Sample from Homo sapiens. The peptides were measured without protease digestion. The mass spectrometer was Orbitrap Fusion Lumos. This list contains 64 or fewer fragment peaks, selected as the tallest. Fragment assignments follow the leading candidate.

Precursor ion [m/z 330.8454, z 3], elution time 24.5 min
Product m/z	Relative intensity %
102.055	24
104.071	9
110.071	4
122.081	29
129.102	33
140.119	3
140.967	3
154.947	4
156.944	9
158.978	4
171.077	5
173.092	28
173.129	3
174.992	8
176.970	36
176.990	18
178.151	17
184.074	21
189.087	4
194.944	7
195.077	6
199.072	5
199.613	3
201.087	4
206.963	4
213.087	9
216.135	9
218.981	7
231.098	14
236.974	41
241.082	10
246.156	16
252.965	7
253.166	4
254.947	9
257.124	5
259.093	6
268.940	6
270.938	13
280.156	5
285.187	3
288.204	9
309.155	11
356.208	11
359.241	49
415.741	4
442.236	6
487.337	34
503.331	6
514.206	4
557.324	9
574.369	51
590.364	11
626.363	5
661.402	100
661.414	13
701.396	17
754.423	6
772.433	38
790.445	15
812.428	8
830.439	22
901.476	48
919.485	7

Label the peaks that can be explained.
246.16: y2, 359.24: y3, 487.34: y4, 574.37: y5, 661.40: y6, 790.45: y7, 919.49: y8, 201.09: b2, 901.48: b8, 772.43: y7-H2O, 442.24: b8-H2O^2+, 173.09: a2, 216.14: internal-SK, 231.10: internal-EE-CO, 241.08: internal-EE-H2O, 259.09: internal-EE, 102.06: immonium E

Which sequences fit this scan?
AEESSKIRA
Confidence: 99%

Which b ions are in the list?
b2 and b8.

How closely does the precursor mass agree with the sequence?
Theoretical m/z = 330.8453, thus error = +0.2 ppm.

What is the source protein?
Signal recognition particle receptor subunit alpha (SRPRA, P08240), residues 124 to 132.

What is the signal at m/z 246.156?
The peak at m/z 246.156 comes from y2, that is, the last 2 residues (RA), charge 1+.